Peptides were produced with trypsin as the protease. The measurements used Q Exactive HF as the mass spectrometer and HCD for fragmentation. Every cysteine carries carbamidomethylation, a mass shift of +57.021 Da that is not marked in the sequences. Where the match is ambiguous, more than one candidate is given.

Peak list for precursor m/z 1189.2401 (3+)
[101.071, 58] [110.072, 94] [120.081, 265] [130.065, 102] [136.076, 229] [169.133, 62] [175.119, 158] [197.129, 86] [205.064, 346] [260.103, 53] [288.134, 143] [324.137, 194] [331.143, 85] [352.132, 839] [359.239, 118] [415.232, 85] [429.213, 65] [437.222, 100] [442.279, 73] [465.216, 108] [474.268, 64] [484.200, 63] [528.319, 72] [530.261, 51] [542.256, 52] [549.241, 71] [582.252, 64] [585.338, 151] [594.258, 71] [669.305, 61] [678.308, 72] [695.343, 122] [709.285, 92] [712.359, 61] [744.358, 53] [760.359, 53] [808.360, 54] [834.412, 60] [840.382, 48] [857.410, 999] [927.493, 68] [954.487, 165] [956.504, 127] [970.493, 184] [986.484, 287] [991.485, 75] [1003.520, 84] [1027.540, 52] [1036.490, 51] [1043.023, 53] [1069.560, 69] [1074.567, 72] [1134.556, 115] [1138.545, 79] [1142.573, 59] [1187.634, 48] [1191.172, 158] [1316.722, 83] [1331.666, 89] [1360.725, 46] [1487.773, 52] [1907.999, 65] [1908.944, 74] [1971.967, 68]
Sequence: M(ox)GFIEDVETIMAQIPEGHQTALFSATM(ox)PEAIR - very likely
Mods: oxidation on M1 and oxidation on M27
Formula: C155H245N39O51S3
Mass error: +1.3 ppm
Share of listed intensity explained: 51%
Precursor neutral mass: 3564.698 Da
Order taken from the database: M1-G2, E8-M11, A12-Q13, P15-Q19, T20-L22, S24-M27, P28-E29, A30-I31
Peaks accounted for: y1 at 175.119; y3 at 359.239; y5 at 585.338; y9 at 991.485; y10 at 1138.545; y13^2 at 712.359; y18 at 1971.967; y18^2 at 986.484; y19^2 at 1043.023; y21^2 at 1142.573; b2 at 205.064; b3 at 352.132; b4 at 465.216; b5 at 594.258; b6 at 709.285; b7 at 808.360; y9-64 at 927.493; y11-64 at 1187.634; y18-64^2 at 954.487; b3-64 at 288.134; b5-64 at 530.261; b7-64 at 744.358; a3 at 324.137; a4 at 437.222; internal MAQ at 331.143; internal PEGHQ at 549.241; Imm-Q at 101.071; Imm-H at 110.072; Imm-F at 120.081